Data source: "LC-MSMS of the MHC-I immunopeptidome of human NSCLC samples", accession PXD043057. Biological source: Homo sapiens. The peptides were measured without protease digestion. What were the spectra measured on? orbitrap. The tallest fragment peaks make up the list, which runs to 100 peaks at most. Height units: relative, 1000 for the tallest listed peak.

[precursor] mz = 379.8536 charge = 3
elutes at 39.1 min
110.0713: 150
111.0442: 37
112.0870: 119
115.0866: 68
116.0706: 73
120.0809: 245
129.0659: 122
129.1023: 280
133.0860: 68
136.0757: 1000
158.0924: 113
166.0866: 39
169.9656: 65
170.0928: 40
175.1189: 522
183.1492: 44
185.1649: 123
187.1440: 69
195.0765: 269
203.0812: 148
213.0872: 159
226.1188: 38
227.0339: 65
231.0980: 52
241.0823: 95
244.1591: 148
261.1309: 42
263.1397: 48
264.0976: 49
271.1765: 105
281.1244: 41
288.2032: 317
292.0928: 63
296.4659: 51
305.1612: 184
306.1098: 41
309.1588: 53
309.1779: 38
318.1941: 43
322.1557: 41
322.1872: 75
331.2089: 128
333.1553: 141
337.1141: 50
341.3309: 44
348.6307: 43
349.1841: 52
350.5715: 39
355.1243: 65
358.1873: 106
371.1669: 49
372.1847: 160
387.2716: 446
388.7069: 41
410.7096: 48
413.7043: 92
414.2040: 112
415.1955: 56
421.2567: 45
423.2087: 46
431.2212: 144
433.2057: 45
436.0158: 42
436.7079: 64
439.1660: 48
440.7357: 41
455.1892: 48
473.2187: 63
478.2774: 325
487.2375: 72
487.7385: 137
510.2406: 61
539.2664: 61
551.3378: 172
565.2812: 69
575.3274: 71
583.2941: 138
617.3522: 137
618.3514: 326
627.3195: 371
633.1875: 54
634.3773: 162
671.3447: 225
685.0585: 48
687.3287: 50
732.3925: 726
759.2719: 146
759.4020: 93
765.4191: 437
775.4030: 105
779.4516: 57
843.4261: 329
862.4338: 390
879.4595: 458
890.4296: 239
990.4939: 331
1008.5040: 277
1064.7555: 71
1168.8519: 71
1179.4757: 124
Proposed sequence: EENMRGVRF
Est. probability: 99%
Next best: none found
Elemental formula: C47H76N16O15S | Share of listed intensity explained: 25% | Bonds covered: 8 of 8 | Protein's organism: Homo sapiens | Observed mass: 1136.539 Da | Stretches of unproven order: none
Annotation: 112.0870 immonium R-17 | 120.0809 immonium F | 166.0866 y_1 | 231.0980 a_2 | 241.0823 b_2-18 | 305.1612 y_2-17 | 309.1779 y_5-17^2+ | 322.1872 y_2 | 355.1243 b_3-18 | 421.2567 y_3 | 478.2774 y_4 | 617.3522 y_5-17 | 634.3773 y_5 | 765.4191 y_6 | 862.4338 y_7-17 | 879.4595 y_7 | 990.4939 y_8-18 | 1008.5040 y_8